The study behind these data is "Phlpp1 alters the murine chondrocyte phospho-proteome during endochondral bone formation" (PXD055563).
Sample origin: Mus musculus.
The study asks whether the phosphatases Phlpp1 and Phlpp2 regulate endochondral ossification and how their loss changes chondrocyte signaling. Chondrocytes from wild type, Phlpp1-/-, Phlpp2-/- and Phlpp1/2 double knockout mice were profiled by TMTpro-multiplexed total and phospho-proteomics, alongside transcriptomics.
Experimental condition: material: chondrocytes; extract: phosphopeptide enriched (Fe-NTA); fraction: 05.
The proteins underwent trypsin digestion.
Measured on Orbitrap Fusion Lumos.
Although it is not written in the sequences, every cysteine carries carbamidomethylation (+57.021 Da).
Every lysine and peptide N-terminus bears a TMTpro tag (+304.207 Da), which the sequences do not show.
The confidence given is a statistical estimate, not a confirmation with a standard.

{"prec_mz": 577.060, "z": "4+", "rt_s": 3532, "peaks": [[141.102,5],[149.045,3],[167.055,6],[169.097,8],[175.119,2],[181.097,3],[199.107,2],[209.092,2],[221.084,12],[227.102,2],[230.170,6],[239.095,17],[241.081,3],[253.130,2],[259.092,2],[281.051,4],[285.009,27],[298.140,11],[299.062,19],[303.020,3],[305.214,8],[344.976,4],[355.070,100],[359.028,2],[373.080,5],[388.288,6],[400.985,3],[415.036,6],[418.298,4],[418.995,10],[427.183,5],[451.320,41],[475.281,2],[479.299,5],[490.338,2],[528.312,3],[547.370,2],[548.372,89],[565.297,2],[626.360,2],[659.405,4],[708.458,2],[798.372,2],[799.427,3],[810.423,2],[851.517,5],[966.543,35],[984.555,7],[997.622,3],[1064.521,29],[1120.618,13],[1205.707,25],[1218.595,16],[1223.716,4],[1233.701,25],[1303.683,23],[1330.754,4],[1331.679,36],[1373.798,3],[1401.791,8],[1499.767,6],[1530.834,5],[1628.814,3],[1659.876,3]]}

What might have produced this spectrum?
IHRAS[+79.9663]DPGLPAEEPK 99%

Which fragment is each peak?
y2 at 548.372, y1 at 451.320, b9 at 1331.679, b6-H3PO4 at 966.543, b6 at 1064.521, b9-H3PO4 at 1233.701, a9 at 1303.683, b8 at 1218.595, b8-H3PO4 at 1120.618, internal PAE at 298.140, internal PA at 169.097, tag ion at 305.214, b11-H3PO4 at 1401.791, b11 at 1499.767, b12-H3PO4 at 1530.834, b5-H3PO4 at 851.517, internal PAEE at 427.183, internal PA-CO at 141.102, b1 at 418.298, b10-H3PO4 at 1330.754, y3-H2O at 659.405, b13-H3PO4 at 1659.876, internal EE-H2O at 241.081, b12 at 1628.814, internal EE at 259.092, internal EP at 227.102, internal EP-H2O at 209.092, internal PGLPAE at 565.297, internal EP-CO at 199.107

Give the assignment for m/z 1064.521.
The peak at m/z 1064.521 is the ion b6, which here means the first 6 residues (IHRASD), charge 1+.

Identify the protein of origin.
Multifunctional protein CAD (Cad, B2RQC6), residues 1855 to 1869.

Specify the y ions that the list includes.
y1 and y2.

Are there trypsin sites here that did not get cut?
Uncut after R3; total 1.